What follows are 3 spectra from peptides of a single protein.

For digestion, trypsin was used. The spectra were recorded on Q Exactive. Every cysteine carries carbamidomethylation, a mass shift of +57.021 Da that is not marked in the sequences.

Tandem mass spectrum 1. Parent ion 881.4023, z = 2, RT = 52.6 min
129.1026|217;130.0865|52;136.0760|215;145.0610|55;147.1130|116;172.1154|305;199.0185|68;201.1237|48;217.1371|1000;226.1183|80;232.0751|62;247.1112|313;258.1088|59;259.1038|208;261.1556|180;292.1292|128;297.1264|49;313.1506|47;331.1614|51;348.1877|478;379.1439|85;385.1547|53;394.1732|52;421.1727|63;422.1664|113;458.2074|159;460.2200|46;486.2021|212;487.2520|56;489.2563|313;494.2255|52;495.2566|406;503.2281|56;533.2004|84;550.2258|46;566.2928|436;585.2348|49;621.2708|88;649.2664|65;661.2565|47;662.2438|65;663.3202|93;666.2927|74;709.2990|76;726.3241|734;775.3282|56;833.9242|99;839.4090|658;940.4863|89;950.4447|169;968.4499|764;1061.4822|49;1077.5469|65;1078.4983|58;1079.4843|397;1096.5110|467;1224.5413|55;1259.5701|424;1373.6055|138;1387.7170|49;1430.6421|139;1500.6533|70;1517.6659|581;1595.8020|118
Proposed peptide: MLSGNYQELCAFSNK [confident]
Fragment matches: 129.10: y1-H2O | 130.09: y1-NH3 | 136.08: Y immonium | 145.06: internal-SG | 147.11: y1 | 201.12: internal-LS | 217.14: a2 | 232.08: internal-CA | 258.11: internal-QE | 259.10: internal-SGN | 261.16: y2 | 292.13: internal-YQ | 331.16: y3-NH3 | 348.19: y3 | 379.14: internal-CAF | 421.17: internal-YQE | 422.17: internal-SGNY | 486.20: b5-NH3 | 495.26: y4 | 503.23: b5 | 566.29: y5 | 649.27: b6-NH3 | 666.29: b6 | 709.30: y6-NH3 | 726.32: y6 | 839.41: y7 | 950.44: y8-H2O | 968.45: y8 | 1078.50: y9-H2O | 1079.48: y9-NH3 | 1096.51: y9 | 1259.57: y10 | 1373.61: y11 | 1430.64: y12 | 1500.65: y13-NH3 | 1517.67: y13

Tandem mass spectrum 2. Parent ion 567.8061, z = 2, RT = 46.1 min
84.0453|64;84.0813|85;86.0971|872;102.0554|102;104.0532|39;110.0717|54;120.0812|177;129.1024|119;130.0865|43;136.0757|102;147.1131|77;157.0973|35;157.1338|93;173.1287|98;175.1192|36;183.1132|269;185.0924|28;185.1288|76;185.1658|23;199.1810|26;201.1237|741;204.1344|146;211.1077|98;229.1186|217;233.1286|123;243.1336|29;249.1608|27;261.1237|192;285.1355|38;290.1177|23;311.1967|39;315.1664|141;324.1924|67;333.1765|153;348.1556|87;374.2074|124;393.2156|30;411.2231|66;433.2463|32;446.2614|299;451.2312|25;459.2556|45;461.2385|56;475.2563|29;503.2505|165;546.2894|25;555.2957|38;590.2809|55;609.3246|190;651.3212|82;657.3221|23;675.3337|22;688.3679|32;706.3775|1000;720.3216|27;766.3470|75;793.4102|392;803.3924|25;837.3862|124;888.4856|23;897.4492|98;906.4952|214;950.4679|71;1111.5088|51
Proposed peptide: EVLSPYLEGK [confident]
Fragment matches: 84.05: E-H2O immonium | 84.08: K-NH3 immonium | 86.10: L/I immonium | 102.06: a1 | 129.10: y1-H2O | 130.09: y1-NH3 | 136.08: Y immonium | 147.11: y1 | 157.10: internal-SP-CO | 185.09: internal-SP | 201.12: a2 | 204.13: y2 | 211.11: b2-H2O | 229.12: b2 | 233.13: internal-PY-CO | 243.13: internal-LE | 261.12: internal-PY | 315.17: y3-H2O | 324.19: b3-H2O | 333.18: y3 | 348.16: internal-SPY | 374.21: internal-PYL | 411.22: b4-H2O | 446.26: y4 | 461.24: internal-LSPY | 503.25: internal-PYLE | 609.32: y5 | 688.37: y6-H2O | 706.38: y6 | 793.41: y7 | 888.49: y8-H2O | 906.50: y8

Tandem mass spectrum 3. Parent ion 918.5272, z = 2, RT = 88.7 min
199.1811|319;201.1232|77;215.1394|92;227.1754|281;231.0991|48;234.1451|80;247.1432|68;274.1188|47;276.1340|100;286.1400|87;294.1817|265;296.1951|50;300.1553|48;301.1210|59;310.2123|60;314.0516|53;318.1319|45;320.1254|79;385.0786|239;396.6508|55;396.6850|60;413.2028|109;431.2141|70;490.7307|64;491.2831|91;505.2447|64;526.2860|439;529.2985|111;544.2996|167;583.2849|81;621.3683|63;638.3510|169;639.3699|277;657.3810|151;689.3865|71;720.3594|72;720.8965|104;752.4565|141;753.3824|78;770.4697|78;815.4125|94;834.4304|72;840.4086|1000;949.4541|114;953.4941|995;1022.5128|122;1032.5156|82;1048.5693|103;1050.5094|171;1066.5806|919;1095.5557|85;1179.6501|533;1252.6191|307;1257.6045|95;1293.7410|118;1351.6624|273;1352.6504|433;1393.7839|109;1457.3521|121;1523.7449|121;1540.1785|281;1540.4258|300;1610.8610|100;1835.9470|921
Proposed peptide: LLSETLLLLSDFSGLSK [confident]
Fragment matches: 199.18: a2 | 201.12: internal-LS | 215.14: internal-TL | 227.18: b2 | 231.10: internal-ET | 234.15: y2 | 296.20: b3-H2O | 318.13: internal-SET | 431.21: internal-LSET | 491.28: y5 | 526.29: b5-H2O | 544.30: b5 | 638.35: y6 | 639.37: b6-H2O | 657.38: b6 | 752.46: b7-H2O | 753.38: y7 | 770.47: b7 | 840.41: y8 | 953.49: y9 | 1048.57: y10-H2O | 1066.58: y10 | 1179.65: y11 | 1393.78: y13

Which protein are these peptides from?
Uncharacterized protein (FUT82_09350, A0A0B7GYC7, Treponema phagedenis).

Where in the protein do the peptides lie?
LLSETLLLLSDFSGLSK (98-114), MLSGNYQELCAFSNK (139-153), EVLSPYLEGK (208-217).

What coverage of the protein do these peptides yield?
The covered part amounts to 42 of 270 residues (16%).